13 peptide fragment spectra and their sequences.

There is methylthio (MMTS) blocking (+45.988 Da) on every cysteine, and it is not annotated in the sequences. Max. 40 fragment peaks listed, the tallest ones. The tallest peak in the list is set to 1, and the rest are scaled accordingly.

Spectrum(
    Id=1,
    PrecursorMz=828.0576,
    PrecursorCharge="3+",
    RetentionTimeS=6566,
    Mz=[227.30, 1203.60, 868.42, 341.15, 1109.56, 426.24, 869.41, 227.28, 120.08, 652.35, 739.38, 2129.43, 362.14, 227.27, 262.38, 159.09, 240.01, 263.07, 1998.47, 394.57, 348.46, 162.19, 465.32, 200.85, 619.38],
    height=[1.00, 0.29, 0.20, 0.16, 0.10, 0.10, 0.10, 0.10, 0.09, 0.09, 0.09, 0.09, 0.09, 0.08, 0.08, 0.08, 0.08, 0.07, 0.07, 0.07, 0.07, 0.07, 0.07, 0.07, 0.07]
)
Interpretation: DM(ox)VAGVWSDDPALQLESTTQFR
Conf.: fairly high
Mods: oxidation on M2 | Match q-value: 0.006 | Source protein: Importin subunit alpha-1 (IMPA1, Q96321) | Order taken from the database: D1-M2, A4-L13, Q14-L15, T18-R22
Peaks accounted for: 868.42 = y7; 1109.56 = y9; 120.08 = immonium F; 652.35 = y5; 739.38 = y6; 362.14 = b3; 159.09 = immonium W; 263.07 = b2

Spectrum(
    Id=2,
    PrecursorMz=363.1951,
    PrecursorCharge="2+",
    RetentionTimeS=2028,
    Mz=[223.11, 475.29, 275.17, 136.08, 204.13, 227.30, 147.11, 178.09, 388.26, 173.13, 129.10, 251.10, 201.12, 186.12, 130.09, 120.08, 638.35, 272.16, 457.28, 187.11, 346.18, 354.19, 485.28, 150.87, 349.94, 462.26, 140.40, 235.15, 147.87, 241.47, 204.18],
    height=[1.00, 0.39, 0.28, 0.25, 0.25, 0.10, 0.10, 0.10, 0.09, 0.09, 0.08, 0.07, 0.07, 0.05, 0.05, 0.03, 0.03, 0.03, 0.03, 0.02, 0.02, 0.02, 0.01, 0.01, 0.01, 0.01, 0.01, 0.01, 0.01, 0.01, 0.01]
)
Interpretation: SYSLAGK
Conf.: high
Mods: none | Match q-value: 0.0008 | Order taken from the database: none
Peaks accounted for: 223.11 = a2; 475.29 = y5; 275.17 = y3; 136.08 = immonium Y; 204.13 = y2; 147.11 = y1; 388.26 = y4; 173.13 = SL-CO internal; 129.10 = y1-H2O; 251.10 = b2; 201.12 = SL internal; 186.12 = y2-H2O; 130.09 = y1-NH3; 638.35 = y6; 272.16 = SLA internal; 457.28 = y5-H2O; 187.11 = y2-NH3; 354.19 = precursor-H2O++

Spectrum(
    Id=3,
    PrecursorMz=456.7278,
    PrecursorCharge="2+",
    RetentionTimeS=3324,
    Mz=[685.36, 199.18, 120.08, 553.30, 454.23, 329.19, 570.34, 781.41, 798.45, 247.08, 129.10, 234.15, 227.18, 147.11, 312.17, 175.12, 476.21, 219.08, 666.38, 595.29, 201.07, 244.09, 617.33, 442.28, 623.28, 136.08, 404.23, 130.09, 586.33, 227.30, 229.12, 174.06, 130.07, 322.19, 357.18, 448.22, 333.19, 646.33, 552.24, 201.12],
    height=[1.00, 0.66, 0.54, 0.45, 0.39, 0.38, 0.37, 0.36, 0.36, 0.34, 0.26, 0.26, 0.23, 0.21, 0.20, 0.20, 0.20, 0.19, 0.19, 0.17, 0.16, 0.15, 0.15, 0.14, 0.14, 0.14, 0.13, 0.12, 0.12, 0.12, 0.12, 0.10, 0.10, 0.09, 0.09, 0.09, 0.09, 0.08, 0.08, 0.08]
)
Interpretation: MDIVGYSK
Conf.: high
Mods: none | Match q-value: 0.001 | Order taken from the database: G5-Y6
Peaks accounted for: 553.30 = y5; 454.23 = y4; 781.41 = y7; 247.08 = b2; 129.10 = y1-H2O; 234.15 = y2; 147.11 = y1; 219.08 = a2; 666.38 = y6; 136.08 = immonium Y; 130.09 = y1-NH3; 448.22 = precursor-NH3++

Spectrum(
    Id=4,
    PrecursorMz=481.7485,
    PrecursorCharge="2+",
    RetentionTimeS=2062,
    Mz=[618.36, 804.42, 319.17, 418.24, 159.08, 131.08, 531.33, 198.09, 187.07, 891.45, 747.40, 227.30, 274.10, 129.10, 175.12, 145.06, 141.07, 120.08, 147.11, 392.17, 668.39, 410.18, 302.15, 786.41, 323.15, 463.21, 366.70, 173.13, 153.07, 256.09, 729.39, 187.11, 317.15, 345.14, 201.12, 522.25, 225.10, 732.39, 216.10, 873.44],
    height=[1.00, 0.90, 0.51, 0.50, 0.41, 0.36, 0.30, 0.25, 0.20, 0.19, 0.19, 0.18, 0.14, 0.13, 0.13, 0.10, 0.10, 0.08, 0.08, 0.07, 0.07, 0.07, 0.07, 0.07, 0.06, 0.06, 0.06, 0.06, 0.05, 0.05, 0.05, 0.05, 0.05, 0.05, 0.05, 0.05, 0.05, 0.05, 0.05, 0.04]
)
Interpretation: ASGESLVGSR
Conf.: high
Mods: none | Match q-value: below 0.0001 | Order taken from the database: G8-S9
Peaks accounted for: 618.36 = y6; 804.42 = y8; 319.17 = y3; 418.24 = y4; 159.08 = b2; 131.08 = a2; 531.33 = y5; 198.09 = b3-H2O; 187.07 = GE internal; 891.45 = y9; 747.40 = y7; 274.10 = SGE internal; 175.12 = y1; 145.06 = SG internal; 141.07 = b2-H2O; 302.15 = y3-NH3; 786.41 = y8-H2O; 173.13 = SL-CO internal; 256.09 = SGE-H2O internal; 729.39 = y7-H2O; 317.15 = a4; 345.14 = b4; 201.12 = SL internal; 216.10 = b3; 873.44 = y9-H2O

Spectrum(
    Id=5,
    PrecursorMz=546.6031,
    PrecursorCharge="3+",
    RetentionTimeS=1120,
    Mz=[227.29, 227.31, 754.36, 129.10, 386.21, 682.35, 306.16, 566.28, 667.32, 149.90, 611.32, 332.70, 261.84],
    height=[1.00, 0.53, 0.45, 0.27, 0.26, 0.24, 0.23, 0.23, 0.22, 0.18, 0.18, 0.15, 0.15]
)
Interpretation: KQEPQATTSTSGTSSK
Conf.: fairly high
Mods: none | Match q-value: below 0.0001 | Order taken from the database: K1-E3, P4-Q5, S11-K16
Peaks accounted for: 754.36 = y8; 129.10 = y1-H2O; 386.21 = b3; 682.35 = b6; 306.16 = b5++; 566.28 = y6; 667.32 = y7; 611.32 = b5

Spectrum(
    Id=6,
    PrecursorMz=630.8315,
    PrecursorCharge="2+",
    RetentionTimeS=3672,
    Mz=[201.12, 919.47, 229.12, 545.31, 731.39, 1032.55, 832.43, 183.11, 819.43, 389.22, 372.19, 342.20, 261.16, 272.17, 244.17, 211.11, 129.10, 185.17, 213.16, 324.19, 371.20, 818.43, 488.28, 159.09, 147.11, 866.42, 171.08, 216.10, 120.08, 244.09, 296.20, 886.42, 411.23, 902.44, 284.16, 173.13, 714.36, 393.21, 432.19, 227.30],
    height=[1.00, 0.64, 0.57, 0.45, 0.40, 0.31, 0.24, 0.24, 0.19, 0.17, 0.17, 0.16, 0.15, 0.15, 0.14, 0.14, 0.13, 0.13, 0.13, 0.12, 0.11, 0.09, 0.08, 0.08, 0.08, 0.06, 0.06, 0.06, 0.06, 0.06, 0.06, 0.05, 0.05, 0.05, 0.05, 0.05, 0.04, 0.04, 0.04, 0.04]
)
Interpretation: EVISTWGVQNK
Conf.: high
Mods: none | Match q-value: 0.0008 | Order taken from the database: E1-V2
Peaks accounted for: 201.12 = a2; 919.47 = y8; 229.12 = b2; 545.31 = y5; 731.39 = y6; 1032.55 = y9; 832.43 = y7; 389.22 = y3; 372.19 = y3-NH3; 342.20 = b3; 261.16 = y2; 211.11 = b2-H2O; 129.10 = y1-H2O; 185.17 = VI-CO internal; 213.16 = VI internal; 324.19 = b3-H2O; 371.20 = y3-H2O; 488.28 = y4; 159.09 = immonium W; 147.11 = y1; 411.23 = b4-H2O; 902.44 = y8-NH3; 714.36 = y6-NH3; 432.19 = STWG internal

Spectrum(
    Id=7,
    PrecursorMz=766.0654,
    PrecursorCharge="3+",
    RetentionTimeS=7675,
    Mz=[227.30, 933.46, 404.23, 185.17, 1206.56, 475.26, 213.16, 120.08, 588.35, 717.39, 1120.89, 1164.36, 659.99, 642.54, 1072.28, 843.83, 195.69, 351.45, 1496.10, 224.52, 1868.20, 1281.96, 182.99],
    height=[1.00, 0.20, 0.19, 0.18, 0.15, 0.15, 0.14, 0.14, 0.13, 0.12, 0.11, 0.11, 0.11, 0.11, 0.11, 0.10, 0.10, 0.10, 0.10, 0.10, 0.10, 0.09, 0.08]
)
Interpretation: LVFGFLNSLVGSESEELAAASR
Conf.: fairly high
Mods: none | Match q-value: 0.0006 | Source protein: Protein disulfide isomerase-like 1-3 (PDIL1-3, Q8VX13) | Order taken from the database: L1-V2, F3-V10, G11-E13, S14-E15, A19-R22
Peaks accounted for: 933.46 = y9; 404.23 = y4; 185.17 = a2; 1206.56 = y12; 475.26 = y5; 213.16 = b2; 120.08 = immonium F; 588.35 = y6; 717.39 = y7

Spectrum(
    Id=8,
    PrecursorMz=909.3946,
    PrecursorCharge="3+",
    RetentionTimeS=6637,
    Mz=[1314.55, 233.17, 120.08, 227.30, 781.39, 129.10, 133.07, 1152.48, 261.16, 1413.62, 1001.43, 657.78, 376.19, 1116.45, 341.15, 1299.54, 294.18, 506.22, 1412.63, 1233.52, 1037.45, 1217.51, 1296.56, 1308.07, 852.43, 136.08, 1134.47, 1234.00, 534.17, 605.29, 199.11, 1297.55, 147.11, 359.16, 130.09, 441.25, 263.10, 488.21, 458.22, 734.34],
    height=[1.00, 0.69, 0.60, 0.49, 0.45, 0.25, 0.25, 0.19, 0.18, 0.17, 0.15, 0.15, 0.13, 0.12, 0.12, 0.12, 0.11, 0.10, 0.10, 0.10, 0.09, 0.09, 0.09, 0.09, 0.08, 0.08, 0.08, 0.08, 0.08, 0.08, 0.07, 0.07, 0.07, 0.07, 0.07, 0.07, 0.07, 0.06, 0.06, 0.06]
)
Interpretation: IFDSTDEFDDKVPTDCAPQDFFK
Conf.: high
Mods: only the fixed ones | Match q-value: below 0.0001 | Order taken from the database: I1-F2, S4-K11, P18-D20
Peaks accounted for: 1314.55 = y11; 233.17 = a2; 120.08 = immonium F; 781.39 = y6; 129.10 = y1-H2O; 261.16 = b2; 1413.62 = y12; 1001.43 = y8; 657.78 = y11++; 376.19 = b3; 1116.45 = y9; 341.15 = PQD internal; 294.18 = y2; 506.22 = FDDK internal; 1412.63 = b12; 1233.52 = y21++; 1217.51 = y10; 852.43 = y7; 1134.47 = b20-H2O++; 534.17 = PTDCA internal; 199.11 = PT internal; 147.11 = y1; 359.16 = DDK internal; 130.09 = y1-NH3; 441.25 = y3; 263.10 = FD internal; 488.21 = PQDF internal; 458.22 = DDKV internal

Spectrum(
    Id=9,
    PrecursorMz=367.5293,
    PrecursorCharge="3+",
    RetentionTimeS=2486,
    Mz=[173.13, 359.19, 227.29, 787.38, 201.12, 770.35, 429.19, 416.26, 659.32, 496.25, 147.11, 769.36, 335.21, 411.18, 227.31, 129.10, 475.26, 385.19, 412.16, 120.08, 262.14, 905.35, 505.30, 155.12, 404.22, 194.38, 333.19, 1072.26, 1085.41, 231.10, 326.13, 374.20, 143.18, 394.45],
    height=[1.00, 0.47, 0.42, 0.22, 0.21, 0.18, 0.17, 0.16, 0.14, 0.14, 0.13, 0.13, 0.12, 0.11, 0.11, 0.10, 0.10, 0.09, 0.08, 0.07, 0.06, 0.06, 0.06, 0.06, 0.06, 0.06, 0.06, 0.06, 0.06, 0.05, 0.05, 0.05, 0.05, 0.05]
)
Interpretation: LSIQYHPDK
Conf.: high
Mods: none | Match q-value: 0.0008 | Order taken from the database: L1-S2
Peaks accounted for: 173.13 = a2; 359.19 = y3; 787.38 = y6; 201.12 = b2; 770.35 = y6-NH3; 429.19 = QYH internal; 659.32 = y5; 496.25 = y4; 147.11 = y1; 769.36 = y6-H2O; 129.10 = y1-H2O; 385.19 = y6-H2O++; 262.14 = y2

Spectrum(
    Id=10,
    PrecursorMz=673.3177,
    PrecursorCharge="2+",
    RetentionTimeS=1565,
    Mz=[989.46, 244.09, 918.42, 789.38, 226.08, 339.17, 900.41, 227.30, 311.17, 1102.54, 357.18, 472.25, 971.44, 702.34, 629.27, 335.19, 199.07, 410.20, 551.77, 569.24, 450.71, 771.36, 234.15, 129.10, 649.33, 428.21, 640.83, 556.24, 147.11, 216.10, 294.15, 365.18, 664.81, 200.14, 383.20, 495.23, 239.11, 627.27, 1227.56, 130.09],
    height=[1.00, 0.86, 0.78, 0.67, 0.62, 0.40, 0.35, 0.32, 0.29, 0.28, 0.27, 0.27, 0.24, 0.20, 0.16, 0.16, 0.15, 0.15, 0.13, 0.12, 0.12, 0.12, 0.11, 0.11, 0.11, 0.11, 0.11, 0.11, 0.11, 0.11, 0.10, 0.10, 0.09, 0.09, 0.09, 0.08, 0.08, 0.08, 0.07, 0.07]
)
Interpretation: ENLAESTEHTSK
Conf.: high
Mods: none | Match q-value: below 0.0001 | Order taken from the database: E1-N2, T7-E8
Peaks accounted for: 989.46 = y9; 244.09 = b2; 918.42 = y8; 789.38 = y7; 226.08 = b2-H2O; 339.17 = b3-H2O; 900.41 = y8-H2O; 1102.54 = y10; 357.18 = b3; 472.25 = y4; 971.44 = y9-H2O; 702.34 = y6; 335.19 = y3; 410.20 = b4-H2O; 551.77 = y10++; 450.71 = y8-H2O++; 771.36 = y7-H2O; 234.15 = y2; 129.10 = y1-H2O; 428.21 = b4; 147.11 = y1; 216.10 = a2; 664.81 = precursor-NH3++; 495.23 = y9++; 239.11 = HT internal; 130.09 = y1-NH3

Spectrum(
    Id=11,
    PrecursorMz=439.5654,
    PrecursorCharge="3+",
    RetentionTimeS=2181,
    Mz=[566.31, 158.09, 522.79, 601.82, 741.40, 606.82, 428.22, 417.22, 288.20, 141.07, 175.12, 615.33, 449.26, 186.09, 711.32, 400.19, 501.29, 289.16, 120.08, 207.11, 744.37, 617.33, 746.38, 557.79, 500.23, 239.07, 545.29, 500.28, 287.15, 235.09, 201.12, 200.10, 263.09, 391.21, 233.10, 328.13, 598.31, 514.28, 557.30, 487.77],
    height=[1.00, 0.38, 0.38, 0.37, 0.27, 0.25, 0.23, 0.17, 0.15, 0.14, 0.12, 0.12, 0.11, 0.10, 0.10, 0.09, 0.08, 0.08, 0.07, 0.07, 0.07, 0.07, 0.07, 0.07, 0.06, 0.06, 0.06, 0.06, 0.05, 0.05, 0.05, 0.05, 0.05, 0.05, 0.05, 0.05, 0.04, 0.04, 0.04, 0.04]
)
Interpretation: NASFRPNIQNR
Conf.: high
Mods: none | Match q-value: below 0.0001 | Order taken from the database: P6-I8
Peaks accounted for: 566.31 = y9++; 158.09 = a2; 522.79 = y8++; 601.82 = y10++; 741.40 = y6; 417.22 = y3; 175.12 = y1; 449.26 = y7++; 186.09 = b2; 400.19 = y3-NH3; 289.16 = y2; 120.08 = immonium F; 557.79 = y9-NH3++; 391.21 = SFR internal; 514.28 = y8-NH3++; 557.30 = y9-H2O++

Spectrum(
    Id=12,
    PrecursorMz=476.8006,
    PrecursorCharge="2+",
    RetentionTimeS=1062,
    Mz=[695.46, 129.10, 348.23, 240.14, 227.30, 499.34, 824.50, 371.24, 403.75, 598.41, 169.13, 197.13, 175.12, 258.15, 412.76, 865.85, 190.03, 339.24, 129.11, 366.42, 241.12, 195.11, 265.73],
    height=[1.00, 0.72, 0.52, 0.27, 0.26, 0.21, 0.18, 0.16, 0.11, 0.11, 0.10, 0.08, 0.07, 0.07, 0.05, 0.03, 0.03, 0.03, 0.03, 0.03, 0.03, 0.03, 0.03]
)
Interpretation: KEPVKPVR
Conf.: high
Mods: none | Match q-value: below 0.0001 | Order taken from the database: P6-V7
Peaks accounted for: 695.46 = y6; 348.23 = y6++; 240.14 = b2-H2O; 499.34 = y4; 824.50 = y7; 371.24 = y3; 403.75 = y7-H2O++; 598.41 = y5; 169.13 = PV-CO internal; 197.13 = PV internal; 175.12 = y1; 258.15 = b2; 412.76 = y7++; 241.12 = b2-NH3

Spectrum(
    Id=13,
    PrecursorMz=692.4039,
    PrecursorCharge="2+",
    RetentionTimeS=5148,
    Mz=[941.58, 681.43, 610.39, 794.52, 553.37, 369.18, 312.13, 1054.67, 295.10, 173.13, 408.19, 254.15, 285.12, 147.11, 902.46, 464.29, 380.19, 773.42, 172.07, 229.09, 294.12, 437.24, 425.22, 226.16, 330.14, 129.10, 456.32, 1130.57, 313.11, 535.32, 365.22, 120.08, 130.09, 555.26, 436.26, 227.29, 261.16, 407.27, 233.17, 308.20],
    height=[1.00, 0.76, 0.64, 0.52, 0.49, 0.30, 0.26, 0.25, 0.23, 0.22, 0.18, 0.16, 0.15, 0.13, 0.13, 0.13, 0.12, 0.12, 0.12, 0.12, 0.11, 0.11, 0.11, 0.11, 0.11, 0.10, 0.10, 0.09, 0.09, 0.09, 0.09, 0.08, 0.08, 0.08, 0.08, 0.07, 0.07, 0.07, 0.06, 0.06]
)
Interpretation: GNGTIFLAGPPLVK
Conf.: high
Mods: none | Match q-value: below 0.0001 | Order taken from the database: G1-N2, P11-V13
Peaks accounted for: 941.58 = y9; 681.43 = y7; 610.39 = y6; 794.52 = y8; 553.37 = y5; 312.13 = b4-H2O; 1054.67 = y10; 147.11 = y1; 172.07 = b2; 229.09 = b3; 425.22 = b5-H2O; 330.14 = b4; 129.10 = y1-H2O; 456.32 = y4; 313.11 = b4-NH3; 365.22 = GPPL internal; 120.08 = immonium F; 130.09 = y1-NH3; 261.16 = IF internal; 407.27 = PPLV internal; 233.17 = IF-CO internal; 308.20 = PPL internal

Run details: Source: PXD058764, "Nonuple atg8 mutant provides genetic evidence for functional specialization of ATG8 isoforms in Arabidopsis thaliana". The origin of the sample is Arabidopsis thaliana. Recorded for this sample: strain: Col-0; material: seedlings, 7-day-old; extract: streptavidin pull-down of biotinylated proteins, on-bead trypsin digest. Digestion: trypsin. Recorded with HCD fragmentation (instrument: Orbitrap Exploris 480).